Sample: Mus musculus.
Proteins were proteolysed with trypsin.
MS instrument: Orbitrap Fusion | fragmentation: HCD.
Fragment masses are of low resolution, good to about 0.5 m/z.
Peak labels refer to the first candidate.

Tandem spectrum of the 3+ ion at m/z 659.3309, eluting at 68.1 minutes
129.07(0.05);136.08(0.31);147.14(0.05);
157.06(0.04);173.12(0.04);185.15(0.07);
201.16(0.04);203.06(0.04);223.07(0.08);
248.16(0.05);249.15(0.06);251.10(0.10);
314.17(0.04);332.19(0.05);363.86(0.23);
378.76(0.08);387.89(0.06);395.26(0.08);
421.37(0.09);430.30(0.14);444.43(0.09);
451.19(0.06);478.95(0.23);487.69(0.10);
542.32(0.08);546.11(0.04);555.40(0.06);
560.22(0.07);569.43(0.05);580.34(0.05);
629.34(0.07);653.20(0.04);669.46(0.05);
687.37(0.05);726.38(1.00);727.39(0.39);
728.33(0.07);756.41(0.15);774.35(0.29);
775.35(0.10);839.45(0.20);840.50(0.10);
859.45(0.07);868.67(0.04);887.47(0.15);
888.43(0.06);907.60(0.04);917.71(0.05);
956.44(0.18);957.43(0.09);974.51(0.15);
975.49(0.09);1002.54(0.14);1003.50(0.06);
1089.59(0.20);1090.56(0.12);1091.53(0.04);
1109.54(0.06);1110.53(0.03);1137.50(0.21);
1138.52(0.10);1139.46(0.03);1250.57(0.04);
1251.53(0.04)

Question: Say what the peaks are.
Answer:
y1 +K: 147.14
y2 +T: 248.16
y3 +F: 395.26
y4 +F: 542.32
y5 +S: 629.34
y6 +P: 726.38
y6^2+: 363.86
y7 +L: 839.45
y8 +Y: 1002.54
y9 +S: 1089.59
b2 +SD: 203.06
b7: 687.37
b8 +S: 774.35
b9^2+ +I: 444.43
b10 +S: 974.51
b10^2+: 487.69
b11 +Y: 1137.50
b11^2+: 569.43
b12 +L: 1250.57
y1-H2O: 129.07
b2-H2O: 185.15
b8-H2O: 756.41
b10-H2O: 956.44
b10-H2O^2+: 478.95
b11-H2O^2+: 560.22
b9 or y16^2+: 887.47
Imm-Y: 136.08
y6 13C: 727.39
b8 13C: 775.35
y7 13C: 840.50
b10-H2O 13C: 957.43
b10 13C: 975.49
y8 13C: 1003.50
y9 13C: 1090.56
b11 13C: 1138.52
b12 13C: 1251.53

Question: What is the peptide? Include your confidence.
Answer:
1. SDSRSPGSISYLPSFFTK	99%

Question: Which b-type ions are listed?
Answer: b2, b7, b8, b9, b10, b11 and b12.

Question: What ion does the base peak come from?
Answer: m/z 726.38, ion y6, the last 6 residues (PSFFTK), charge 1+.

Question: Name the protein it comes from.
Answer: Nuclear receptor corepressor 1 (Ncor1, Q60974), residues 2194 to 2211.

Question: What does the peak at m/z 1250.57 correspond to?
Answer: The peak at m/z 1250.57 is b12: the first 12 residues (SDSRSPGSISYL), charge 1+.